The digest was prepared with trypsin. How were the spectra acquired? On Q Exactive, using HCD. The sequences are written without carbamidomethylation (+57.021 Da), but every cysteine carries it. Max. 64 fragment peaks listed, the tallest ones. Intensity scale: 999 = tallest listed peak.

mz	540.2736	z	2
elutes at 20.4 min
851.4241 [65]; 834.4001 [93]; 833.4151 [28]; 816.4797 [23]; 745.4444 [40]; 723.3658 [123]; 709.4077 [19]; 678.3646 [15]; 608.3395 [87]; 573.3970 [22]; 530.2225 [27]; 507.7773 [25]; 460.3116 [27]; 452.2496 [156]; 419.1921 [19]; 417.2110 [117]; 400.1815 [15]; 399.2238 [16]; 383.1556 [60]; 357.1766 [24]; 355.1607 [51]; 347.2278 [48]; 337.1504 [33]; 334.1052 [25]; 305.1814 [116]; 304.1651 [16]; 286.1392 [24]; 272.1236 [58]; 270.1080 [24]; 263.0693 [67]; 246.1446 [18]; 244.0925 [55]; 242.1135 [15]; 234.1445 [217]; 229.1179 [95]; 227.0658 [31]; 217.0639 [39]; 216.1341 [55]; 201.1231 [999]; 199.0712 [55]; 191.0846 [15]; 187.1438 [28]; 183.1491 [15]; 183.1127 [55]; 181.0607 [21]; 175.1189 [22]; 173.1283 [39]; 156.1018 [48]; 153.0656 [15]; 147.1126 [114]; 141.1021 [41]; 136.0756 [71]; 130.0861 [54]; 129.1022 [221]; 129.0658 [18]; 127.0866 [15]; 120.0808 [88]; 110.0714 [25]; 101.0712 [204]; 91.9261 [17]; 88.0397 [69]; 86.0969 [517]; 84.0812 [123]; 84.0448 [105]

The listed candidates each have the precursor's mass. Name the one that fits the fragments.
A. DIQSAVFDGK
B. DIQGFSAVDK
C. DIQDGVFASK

Candidate C. Totals of matched b and y ions: 5 for A, 5 for B and 9 for C.

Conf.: 0.99
What each peak is: 84.04 -> imm Q-17 | 84.08 -> imm K-17 | 86.10 -> imm L/I | 88.04 -> a1 | 101.07 -> imm Q | 120.08 -> imm F | 129.10 -> y1-18 | 130.09 -> y1-17 | 147.11 -> y1 | 201.12 -> a2 | 216.13 -> y2-18 | 229.12 -> b2 | 234.14 -> y2 | 244.09 -> internal QD | 272.12 -> internal DGV | 304.17 -> internal GVF | 305.18 -> y3 | 357.18 -> b3 | 400.18 -> internal QDGV | 417.21 -> y8-18^2 | 419.19 -> internal DGVF | 452.25 -> y4 | 608.34 -> y6 | 723.37 -> y7 | 833.42 -> y8-18 | 834.40 -> y8-17 | 851.42 -> y8